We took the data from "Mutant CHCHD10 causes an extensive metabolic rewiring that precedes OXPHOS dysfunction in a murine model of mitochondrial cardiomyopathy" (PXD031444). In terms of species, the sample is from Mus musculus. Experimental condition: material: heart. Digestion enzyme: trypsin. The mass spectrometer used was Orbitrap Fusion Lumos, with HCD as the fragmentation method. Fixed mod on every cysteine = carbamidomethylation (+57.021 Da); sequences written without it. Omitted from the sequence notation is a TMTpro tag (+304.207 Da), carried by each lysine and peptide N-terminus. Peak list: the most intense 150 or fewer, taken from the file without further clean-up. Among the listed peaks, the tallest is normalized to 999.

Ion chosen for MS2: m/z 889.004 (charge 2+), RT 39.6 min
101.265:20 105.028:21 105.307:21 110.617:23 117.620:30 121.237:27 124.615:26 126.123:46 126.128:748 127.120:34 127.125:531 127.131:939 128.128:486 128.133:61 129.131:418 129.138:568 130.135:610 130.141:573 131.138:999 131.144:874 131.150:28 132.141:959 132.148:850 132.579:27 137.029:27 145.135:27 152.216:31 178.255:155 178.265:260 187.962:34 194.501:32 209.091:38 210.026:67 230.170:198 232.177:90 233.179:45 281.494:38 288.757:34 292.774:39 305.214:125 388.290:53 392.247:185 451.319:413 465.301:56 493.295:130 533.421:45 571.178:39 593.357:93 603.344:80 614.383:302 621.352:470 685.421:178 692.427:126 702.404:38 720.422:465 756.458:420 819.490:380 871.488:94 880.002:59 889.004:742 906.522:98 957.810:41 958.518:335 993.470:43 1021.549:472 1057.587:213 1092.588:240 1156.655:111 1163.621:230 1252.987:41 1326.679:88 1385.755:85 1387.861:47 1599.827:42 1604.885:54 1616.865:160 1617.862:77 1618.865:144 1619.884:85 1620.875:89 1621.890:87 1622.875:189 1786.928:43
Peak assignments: 451.319 y1 +K, 614.383 y2 +Y, 685.421 y3 +A, 756.458 y4 +A, 871.488 y5 +D, 958.518 y6 +S, 1057.587 y7 +V, 1156.655 y8 +V, 1385.755 y10 +TQ, 392.247 b1 +S, 493.295 b2 +T, 621.352 b3 +Q, 720.422 b4 +V, 819.490 b5 +V, 906.522 b6 +S, 1021.549 b7 +D, 1092.588 b8 +A, 1163.621 b9 +A, 1326.679 b10 +Y, 603.344 b3-H2O, 702.404 b4-H2O, 465.301 a2, 593.357 a3, 692.427 a4, 880.002 precursor-H2O^2+, 889.004 precursor^2+, 305.214 tag ion, 126.123 tag reporter, 126.128 tag reporter, 127.120 tag reporter, 127.125 tag reporter, 127.131 tag reporter, 128.128 tag reporter, 128.133 tag reporter, 129.131 tag reporter, 129.138 tag reporter, 130.135 tag reporter, 130.141 tag reporter, 131.138 tag reporter, 131.144 tag reporter, 131.150 tag reporter, 132.141 tag reporter, 132.148 tag reporter
ID: STQVVSDAAYK
Probability: 99%
Not ruled out: none found
PTMs: only the fixed ones
Formula: C66[13C]14H131N15[15N]4O25
Calculated monoisotopic mass: 1775.9915 Da
Share of listed intensity explained: 85%
Bond coverage: 10 of 10
Source protein: LIM zinc-binding domain-containing Nebulette (Nebl, Q9DC07)
Position in protein: 149-159
Taxon: Mus musculus
Precursor neutral mass: 1775.993 Da